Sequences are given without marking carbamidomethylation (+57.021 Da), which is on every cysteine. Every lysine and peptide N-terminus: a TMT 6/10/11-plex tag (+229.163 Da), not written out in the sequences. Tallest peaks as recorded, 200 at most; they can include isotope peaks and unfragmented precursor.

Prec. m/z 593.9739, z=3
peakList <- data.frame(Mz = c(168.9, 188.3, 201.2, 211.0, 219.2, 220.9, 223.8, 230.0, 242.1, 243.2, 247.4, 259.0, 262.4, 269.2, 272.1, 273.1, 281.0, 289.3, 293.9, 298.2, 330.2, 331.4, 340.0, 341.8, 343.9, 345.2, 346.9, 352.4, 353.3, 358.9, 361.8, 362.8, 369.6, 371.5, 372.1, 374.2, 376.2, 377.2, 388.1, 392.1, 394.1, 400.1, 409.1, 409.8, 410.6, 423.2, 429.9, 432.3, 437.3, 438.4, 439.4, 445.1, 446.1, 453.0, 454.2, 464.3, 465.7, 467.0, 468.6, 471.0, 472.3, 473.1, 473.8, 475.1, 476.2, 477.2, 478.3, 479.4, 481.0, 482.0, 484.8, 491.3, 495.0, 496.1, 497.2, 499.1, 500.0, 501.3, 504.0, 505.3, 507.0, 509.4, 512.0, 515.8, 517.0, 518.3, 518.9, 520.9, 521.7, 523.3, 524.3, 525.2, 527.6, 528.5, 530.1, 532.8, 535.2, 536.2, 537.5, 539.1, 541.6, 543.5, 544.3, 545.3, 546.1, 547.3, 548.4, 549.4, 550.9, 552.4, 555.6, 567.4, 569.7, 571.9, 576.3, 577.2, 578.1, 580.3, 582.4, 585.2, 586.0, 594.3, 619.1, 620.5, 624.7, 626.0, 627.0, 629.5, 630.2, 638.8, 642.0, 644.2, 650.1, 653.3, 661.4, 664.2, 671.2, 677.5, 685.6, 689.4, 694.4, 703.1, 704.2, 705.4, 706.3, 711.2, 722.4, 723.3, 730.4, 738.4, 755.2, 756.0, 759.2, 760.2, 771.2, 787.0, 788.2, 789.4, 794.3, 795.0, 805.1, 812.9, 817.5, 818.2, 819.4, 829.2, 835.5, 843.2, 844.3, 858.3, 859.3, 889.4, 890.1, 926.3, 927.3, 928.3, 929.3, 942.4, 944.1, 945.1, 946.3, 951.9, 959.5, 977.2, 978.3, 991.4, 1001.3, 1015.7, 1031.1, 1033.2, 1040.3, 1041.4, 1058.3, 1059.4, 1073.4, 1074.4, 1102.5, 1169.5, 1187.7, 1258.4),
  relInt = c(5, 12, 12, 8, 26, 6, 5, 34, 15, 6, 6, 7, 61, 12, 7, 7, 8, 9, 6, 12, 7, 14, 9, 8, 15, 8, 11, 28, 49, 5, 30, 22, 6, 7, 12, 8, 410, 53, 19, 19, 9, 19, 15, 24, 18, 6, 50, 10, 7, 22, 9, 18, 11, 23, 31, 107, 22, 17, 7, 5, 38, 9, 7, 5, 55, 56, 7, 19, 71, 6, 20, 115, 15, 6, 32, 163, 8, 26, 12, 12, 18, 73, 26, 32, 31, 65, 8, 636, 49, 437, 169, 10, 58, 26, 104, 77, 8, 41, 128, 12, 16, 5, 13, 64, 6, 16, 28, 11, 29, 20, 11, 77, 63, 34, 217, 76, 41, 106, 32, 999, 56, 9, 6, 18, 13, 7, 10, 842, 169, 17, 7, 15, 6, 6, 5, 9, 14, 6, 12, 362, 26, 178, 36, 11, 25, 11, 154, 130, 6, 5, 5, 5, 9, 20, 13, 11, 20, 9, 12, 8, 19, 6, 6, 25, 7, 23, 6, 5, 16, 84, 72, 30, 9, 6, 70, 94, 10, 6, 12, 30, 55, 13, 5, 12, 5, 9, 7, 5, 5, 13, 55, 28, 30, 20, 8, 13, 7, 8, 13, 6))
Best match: FS[Phospho]DGAASIQAFK
How sure: 0.95
Chemical formula: C72[13C]8H125N16[15N]2O25P; Error: -0.6 ppm; Matched intensity: 55%; Cleavages seen: 6 of 11; Protein match: Serine/threonine-protein kinase SIK3 (SIK3, Q9Y2K2)
Explained peaks:
585.2: b9-18^2
629.5: b10^2
520.9: b8-18^2
523.3: y2
376.2: y1
689.4: b5-98
576.3: y3-18
703.1: b11^2
524.3: y2 isotope
722.4: y4
464.3: b7-18^2
580.3: b10-98^2
530.1: b8^2
858.3: b6
532.8: y8^2
577.2: y3-18 isotope
497.2: y7^2
1058.3: b8
1059.4: b8 isotope

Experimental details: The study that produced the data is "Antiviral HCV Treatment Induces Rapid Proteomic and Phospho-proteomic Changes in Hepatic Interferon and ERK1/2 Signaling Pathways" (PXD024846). Source species: Homo sapiens. Sample details: material: liver biopsy; clinical group: chronic hepatitis C virus infection; treatment: before and after direct-acting antiviral therapy mixed in TMT plex. Spectrometer: Orbitrap Fusion. Low-resolution MS/MS; allow 0.5 m/z on fragment masses.